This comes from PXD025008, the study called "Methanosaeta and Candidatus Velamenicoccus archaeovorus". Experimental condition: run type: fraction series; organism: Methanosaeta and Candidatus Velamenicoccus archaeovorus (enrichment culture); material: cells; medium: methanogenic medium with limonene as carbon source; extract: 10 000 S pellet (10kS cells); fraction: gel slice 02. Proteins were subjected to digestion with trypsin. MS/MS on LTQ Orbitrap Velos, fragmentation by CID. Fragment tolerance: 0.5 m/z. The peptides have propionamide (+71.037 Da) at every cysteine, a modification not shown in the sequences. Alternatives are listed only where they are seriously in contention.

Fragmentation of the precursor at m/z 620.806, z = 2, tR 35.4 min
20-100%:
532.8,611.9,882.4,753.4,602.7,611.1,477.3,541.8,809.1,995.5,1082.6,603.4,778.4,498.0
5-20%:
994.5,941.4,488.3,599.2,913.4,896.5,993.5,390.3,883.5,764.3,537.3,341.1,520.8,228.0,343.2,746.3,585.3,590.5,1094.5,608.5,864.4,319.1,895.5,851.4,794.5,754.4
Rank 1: ASSLEEFSAATK
Probability correct: 0.99
Other candidates: n/a
Modifications: none; Calculated mass: 1239.5983 Da; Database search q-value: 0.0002; Precursor neutral mass: 1239.597 Da
Labelled peaks:
- b3-H2O, 228.0
- y3, 319.1
- b4-H2O, 341.1
- y4, 390.3
- y5, 477.3
- b5, 488.3
- y10-H2O 2+, 532.8
- y10 2+, 541.8
- y11 2+, 585.3
- b6-H2O, 599.2
- precursor-H2O 2+, 611.9
- b7-H2O, 746.3
- y7, 753.4
- y7 isotope, 754.4
- b7, 764.3
- b8, 851.4
- y8-H2O, 864.4
- y8, 882.4
- y8 isotope, 883.5
- b10, 993.5
- y9, 995.5
- y10, 1082.6
- b11, 1094.5